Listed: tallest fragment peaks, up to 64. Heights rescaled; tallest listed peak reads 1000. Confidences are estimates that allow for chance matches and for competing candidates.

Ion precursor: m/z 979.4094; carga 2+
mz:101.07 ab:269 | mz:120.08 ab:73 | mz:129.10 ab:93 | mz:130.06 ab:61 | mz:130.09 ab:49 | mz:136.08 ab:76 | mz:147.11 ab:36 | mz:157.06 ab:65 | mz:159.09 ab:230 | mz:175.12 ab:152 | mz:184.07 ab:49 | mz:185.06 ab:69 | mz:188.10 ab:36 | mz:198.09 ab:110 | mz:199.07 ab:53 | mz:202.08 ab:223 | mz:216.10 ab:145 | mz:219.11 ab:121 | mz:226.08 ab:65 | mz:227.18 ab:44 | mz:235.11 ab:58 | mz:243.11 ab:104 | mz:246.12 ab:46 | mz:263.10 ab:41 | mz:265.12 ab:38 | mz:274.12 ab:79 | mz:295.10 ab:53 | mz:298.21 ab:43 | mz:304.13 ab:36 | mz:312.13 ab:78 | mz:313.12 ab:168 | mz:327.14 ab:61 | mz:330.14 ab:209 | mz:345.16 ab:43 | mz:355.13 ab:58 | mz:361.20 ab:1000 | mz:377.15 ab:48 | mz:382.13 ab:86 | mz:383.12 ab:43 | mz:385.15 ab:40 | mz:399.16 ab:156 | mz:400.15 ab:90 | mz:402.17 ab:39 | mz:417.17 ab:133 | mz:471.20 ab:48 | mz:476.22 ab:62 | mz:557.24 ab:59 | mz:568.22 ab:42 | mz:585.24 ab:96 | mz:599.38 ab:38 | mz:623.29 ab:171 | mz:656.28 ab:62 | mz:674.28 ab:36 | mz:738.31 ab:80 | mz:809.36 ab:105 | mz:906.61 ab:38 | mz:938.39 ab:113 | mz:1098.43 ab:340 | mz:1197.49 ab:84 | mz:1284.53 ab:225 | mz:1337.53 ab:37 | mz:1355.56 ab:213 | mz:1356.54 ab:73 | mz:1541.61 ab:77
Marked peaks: 175.12: y1 | 361.20: y2 | 476.22: y3 | 623.29: y4 | 738.31: y5 | 809.36: y6 | 938.39: y7 | 1098.43: y8 | 1197.49: y9 | 1284.53: y10 | 1355.56: y11 | 202.08: b2 | 330.14: b3 | 417.17: b4 | 674.28: b6 | 1337.53: y11-H2O | 184.07: b2-H2O | 185.06: b2-NH3 | 312.13: b3-H2O | 313.12: b3-NH3 | 399.16: b4-H2O | 400.15: b4-NH3 | 585.24: b5-H2O | 656.28: b6-H2O | 188.10: QS-CO internal | 198.09: QS-H2O internal | 216.10: QS internal | 235.11: DF-CO internal | 243.11: NQ internal | 246.12: SW-CO internal | 263.10: DF internal | 274.12: SW internal | 327.14: SWA-H2O internal | 345.16: SWA internal | 402.17: QSW internal | 101.07: Imm-Q | 120.08: Imm-F | 159.09: Imm-W
Likeliest peptide: SNQSWASVC(+57.02)EADFDWR (almost certain, 99%)
PTMs: carbamidomethylation on C9
Theoretical neutral mass: 1956.8061 Da
Explained intensity: 78%
Bond coverage: 14 of 15
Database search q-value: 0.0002
Measured neutral mass: 1956.804 Da
Residues whose order the peaks leave open: S1-N2

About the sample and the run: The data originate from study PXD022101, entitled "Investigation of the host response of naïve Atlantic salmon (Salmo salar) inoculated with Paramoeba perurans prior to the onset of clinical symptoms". Sample species: Salmo salar. Sample conditions: material: blood serum. The protein sample was treated with trypsin for digestion. The spectra come from Q Exactive, and fragmentation was by HCD.